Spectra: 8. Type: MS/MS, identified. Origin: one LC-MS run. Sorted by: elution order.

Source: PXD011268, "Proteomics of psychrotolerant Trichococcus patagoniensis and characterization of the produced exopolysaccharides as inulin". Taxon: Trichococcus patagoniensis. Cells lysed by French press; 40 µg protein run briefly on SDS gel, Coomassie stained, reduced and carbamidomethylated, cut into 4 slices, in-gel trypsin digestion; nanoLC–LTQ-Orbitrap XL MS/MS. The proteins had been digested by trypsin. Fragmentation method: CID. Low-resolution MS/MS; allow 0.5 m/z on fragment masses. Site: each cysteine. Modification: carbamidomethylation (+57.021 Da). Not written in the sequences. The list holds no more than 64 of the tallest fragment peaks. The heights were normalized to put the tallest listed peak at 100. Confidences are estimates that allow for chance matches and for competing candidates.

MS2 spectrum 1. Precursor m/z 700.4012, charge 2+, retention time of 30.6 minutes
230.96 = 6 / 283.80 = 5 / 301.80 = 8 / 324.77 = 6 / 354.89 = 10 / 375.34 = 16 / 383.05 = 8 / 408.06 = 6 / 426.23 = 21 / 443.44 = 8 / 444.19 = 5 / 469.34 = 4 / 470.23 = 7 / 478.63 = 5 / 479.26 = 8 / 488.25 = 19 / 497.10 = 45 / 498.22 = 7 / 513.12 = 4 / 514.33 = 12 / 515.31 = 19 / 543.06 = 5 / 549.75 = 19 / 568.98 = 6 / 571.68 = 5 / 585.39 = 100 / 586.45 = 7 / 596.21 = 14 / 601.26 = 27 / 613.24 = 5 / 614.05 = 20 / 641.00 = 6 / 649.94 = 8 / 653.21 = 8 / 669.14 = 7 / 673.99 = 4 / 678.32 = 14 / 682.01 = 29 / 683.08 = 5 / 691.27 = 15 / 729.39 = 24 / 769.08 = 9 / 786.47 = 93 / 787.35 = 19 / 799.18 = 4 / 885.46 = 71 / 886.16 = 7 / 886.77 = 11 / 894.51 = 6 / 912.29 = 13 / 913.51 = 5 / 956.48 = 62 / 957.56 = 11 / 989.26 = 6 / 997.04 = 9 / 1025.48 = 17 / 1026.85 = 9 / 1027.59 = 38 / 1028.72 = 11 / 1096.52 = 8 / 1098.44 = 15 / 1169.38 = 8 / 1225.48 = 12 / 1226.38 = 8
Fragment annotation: 375.34 = y3 +AER, 488.25 = y4 +I, 601.26 = y5 +L, 729.39 = y6 +K, 786.47 = y7 +G, 885.46 = y8 +V, 443.44 = y8++, 956.48 = y9 +A, 478.63 = y9++, 1027.59 = y10 +A, 514.33 = y10++, 1098.44 = y11 +A, 549.75 = y11++, 1169.38 = y12 +A, 585.39 = y12++, 649.94 = y13++ +E, 230.96 = b2 +TE, 301.80 = b3 +A, 515.31 = b6 +AAA, 614.05 = b7 +V, 799.18 = b9 +GK, 912.29 = b10 +L, 1025.48 = b11 +I, 1096.52 = b12 +A, 1225.48 = b13 +E, 354.89 = b4-H2O, 426.23 = b5-H2O, 497.10 = b6-H2O, 596.21 = b7-H2O, 653.21 = b8-H2O, 894.51 = b10-H2O, 691.27 = precursor-H2O++, 498.22 = b6-H2O M+1, 787.35 = y7 M+1, 957.56 = y9 M+1, 1028.72 = y10 M+1, 1226.38 = b13 M+1
Assignment: TEAAAAVGKLIAER
Probability: 99%

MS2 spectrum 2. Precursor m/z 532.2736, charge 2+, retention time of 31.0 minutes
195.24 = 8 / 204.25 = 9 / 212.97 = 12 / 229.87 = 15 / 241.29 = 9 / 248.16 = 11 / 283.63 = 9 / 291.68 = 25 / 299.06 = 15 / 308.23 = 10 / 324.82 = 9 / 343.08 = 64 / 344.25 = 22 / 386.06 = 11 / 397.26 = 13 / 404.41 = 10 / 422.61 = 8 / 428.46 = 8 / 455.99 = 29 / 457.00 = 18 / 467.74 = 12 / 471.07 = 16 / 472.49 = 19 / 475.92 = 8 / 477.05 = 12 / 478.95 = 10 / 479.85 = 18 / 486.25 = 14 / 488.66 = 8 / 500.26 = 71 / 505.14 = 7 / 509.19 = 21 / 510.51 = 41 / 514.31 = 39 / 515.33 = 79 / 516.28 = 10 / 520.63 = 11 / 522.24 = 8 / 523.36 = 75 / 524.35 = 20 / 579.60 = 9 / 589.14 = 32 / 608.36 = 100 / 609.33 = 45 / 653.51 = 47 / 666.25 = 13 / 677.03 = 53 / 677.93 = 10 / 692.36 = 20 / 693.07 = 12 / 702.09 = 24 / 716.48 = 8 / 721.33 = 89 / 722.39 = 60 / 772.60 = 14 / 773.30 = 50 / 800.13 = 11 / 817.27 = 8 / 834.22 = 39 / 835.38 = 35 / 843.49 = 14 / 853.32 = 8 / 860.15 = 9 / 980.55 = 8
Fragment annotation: 204.25 = y2 +GK, 608.36 = y5 +EQF, 721.33 = y6 +I, 834.22 = y7 +L, 229.87 = b2 +ND, 343.08 = b3 +L, 455.99 = b4 +I, 212.97 = b2-NH3, 523.36 = precursor-H2O++, 609.33 = y5 M+1
Assignment: NDLIEQFGK
Probability: 95%

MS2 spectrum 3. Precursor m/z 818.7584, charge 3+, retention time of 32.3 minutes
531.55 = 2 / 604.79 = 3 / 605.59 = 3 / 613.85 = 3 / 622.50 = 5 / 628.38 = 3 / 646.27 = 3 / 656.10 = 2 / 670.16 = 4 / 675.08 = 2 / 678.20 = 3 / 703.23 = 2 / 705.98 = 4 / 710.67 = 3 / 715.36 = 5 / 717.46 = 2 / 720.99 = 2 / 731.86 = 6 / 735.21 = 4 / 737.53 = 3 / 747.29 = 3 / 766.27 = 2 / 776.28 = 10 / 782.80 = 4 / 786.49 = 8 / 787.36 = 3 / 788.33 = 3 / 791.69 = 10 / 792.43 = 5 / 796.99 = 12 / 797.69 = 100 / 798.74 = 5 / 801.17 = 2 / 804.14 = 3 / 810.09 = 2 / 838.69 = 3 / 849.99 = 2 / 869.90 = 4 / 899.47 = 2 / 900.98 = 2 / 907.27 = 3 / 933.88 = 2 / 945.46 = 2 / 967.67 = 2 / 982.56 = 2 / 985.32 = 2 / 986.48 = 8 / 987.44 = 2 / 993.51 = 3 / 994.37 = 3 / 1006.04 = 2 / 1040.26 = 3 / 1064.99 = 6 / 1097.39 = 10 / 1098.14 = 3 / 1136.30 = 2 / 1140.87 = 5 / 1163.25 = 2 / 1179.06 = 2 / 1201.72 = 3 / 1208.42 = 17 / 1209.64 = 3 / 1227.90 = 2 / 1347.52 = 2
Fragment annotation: 628.38 = y5, 715.36 = y6 +S, 786.49 = y7 +A, 899.47 = y8 +L, 986.48 = y9 +S, 1097.39 = y19++, 717.46 = b6, 993.51 = b8 +FE, 787.36 = y7 M+1, 987.44 = y9 M+1
Assignment: M[+15.9949]IDVNKFESM[+15.9949]QISLASPDKIR
Probability: 99%

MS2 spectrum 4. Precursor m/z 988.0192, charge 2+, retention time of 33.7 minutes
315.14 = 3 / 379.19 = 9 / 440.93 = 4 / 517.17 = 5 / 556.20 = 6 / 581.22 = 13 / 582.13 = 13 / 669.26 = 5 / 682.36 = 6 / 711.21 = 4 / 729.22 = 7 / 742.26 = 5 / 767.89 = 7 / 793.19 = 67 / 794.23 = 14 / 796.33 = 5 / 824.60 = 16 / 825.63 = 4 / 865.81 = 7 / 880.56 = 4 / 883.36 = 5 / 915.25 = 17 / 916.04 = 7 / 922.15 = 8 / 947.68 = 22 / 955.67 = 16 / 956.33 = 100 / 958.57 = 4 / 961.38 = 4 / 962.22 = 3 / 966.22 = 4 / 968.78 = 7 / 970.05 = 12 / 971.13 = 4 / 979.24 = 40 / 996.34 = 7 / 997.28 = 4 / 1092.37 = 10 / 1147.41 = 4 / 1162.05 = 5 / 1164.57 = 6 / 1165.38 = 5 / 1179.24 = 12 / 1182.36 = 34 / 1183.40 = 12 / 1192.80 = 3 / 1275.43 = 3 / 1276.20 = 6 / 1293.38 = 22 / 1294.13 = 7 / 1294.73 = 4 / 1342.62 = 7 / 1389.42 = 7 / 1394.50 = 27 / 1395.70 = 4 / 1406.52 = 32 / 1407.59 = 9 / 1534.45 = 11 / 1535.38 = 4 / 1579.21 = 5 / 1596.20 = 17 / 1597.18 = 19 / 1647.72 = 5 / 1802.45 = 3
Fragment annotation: 379.19 = y3 +GM[+15.9949]R, 581.22 = y5 +SD, 793.19 = y7 +PD, 922.15 = y8 +E, 979.24 = y9 +G, 1092.37 = y10 +I, 1179.24 = y11 +S, 1293.38 = y12 +N, 1406.52 = y13 +L, 1534.45 = y14 +K, 767.89 = y14++, 1647.72 = y15 +I, 824.60 = y15++, 682.36 = b6, 796.33 = b7 +N, 883.36 = b8 +S, 996.34 = b9 +I, 1182.36 = b11 +GE, 1394.50 = b13 +PD, 961.38 = y9-H2O, 1275.43 = y12-H2O, 1389.42 = y13-NH3, 1164.57 = b11-H2O, 794.23 = y7 M+1, 997.28 = b9 M+1, 1165.38 = b11-H2O M+1, 1183.40 = b11 M+1, 1407.59 = y13 M+1, 1535.38 = y14 M+1
Assignment: TLIIKLNSIGEPDSDGM[+15.9949]R
Probability: 99%

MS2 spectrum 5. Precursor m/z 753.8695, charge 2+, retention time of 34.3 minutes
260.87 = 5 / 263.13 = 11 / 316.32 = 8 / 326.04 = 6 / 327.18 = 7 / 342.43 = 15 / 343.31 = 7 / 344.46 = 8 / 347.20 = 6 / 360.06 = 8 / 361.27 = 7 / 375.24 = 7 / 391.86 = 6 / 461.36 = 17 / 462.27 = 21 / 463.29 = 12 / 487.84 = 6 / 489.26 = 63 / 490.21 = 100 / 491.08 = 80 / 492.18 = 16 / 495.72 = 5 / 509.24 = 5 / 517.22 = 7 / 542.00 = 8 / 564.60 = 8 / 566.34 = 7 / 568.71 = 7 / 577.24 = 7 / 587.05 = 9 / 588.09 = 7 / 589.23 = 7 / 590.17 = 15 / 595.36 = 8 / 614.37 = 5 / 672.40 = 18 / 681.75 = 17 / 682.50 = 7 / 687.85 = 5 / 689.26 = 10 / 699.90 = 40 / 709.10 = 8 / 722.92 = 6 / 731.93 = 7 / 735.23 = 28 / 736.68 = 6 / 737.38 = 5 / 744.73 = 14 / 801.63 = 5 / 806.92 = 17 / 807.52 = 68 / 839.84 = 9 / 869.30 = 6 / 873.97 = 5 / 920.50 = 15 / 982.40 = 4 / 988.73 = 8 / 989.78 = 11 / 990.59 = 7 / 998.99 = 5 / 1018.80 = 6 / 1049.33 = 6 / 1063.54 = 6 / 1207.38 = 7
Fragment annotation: 375.24 = y3 +EAR, 490.21 = y4 +D, 807.52 = y7 +PYG, 920.50 = y8 +I, 1049.33 = y9 +E, 1207.38 = y11 +SA, 587.05 = b5, 744.73 = precursor-H2O++
Assignment: LWSAEIPYGDEAR
Probability: 99%

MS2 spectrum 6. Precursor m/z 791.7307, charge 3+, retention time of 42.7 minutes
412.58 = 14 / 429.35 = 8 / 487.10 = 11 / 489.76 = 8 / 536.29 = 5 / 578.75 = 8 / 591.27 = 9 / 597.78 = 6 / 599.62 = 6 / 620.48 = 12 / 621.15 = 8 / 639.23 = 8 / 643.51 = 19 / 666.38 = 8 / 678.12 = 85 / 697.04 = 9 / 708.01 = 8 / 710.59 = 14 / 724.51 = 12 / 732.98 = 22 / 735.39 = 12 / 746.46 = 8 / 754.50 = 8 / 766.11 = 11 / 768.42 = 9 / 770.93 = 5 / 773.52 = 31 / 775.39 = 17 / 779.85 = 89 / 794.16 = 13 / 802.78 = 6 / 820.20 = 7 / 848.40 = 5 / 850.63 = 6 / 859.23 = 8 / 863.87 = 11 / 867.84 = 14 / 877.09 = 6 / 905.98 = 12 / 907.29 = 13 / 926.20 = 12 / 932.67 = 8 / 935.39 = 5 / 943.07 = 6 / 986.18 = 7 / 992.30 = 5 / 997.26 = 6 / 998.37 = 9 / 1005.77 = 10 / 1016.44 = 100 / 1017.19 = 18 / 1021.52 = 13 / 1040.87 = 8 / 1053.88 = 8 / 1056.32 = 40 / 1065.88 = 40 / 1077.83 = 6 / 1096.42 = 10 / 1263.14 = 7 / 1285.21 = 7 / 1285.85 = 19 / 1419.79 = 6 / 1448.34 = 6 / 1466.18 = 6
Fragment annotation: 820.20 = y7, 907.29 = y8 +S, 867.84 = y14++, 1016.44 = y17++ +PSL, 678.12 = y17+++, 639.23 = b6, 591.27 = y10-H2O++, 621.15 = b6-H2O, 768.42 = b13-H2O++, 1056.32 = b18-H2O++, 1065.88 = y18++ or b18++
Assignment: EIVPSLMEKFEYSSIM[+15.9949]QTPK
Probability: 90%

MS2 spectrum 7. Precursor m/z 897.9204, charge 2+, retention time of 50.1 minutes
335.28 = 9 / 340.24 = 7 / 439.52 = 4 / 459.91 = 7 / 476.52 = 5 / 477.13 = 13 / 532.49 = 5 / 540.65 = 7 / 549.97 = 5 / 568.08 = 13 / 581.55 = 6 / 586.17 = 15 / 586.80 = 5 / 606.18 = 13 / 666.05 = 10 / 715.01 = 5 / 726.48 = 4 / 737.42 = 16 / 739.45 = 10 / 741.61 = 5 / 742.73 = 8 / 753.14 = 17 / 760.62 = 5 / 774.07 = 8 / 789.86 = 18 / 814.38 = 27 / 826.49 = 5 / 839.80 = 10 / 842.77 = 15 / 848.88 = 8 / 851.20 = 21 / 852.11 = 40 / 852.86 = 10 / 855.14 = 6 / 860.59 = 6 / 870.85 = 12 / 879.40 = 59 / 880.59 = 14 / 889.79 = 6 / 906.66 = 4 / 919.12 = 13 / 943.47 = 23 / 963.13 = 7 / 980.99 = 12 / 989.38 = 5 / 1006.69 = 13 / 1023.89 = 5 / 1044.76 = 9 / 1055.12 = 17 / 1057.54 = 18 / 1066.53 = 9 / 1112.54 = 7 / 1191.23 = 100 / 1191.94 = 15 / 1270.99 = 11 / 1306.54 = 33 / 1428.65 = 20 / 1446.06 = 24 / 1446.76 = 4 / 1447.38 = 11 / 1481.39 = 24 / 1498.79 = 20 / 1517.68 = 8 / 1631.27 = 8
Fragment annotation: 477.13 = y4, 606.18 = y5 +E, 753.14 = y6 +F, 852.11 = y7 +V, 1191.23 = y10 +PLE, 1306.54 = y11 +D, 739.45 = y13++ +GN, 789.86 = y14++ +T, 814.38 = b8, 943.47 = b9 +E, 1446.76 = b13, 1517.68 = b14 +A, 586.17 = b6-H2O, 1428.65 = b13-H2O
Assignment: ESTGNDPLEVFEQAMK
Probability: 99%

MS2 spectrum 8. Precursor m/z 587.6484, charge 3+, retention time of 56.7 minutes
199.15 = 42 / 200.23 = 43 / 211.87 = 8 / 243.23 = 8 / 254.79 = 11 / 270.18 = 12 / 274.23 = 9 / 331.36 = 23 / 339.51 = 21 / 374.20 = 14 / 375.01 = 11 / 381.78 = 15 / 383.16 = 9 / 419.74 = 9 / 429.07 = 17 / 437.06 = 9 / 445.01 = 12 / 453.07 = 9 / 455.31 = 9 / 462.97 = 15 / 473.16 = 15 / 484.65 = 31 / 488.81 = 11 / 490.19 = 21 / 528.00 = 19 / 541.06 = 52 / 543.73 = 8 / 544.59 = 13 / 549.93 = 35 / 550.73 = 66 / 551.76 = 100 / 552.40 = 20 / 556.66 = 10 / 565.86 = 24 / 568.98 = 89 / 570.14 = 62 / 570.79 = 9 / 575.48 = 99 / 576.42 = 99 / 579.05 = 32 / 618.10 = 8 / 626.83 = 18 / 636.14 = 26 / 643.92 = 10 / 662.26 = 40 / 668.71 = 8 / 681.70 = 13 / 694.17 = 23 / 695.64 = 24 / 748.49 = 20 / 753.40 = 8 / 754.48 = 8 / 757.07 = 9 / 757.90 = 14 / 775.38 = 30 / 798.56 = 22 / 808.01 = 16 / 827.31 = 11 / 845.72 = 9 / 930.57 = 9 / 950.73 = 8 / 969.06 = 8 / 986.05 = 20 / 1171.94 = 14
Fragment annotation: 490.19 = y4, 662.26 = y6 +AT, 775.38 = y7 +L, 694.17 = y13++, 374.20 = b4, 445.01 = b5 +A, 550.73 = b11++, 636.14 = b13++ +AT, 808.01 = b16++ +EIT, 473.16 = y4-NH3, 484.65 = b10-H2O++, 748.49 = b15-H2O++
Assignment: GNTTAELVEALATEITK
Probability: 90%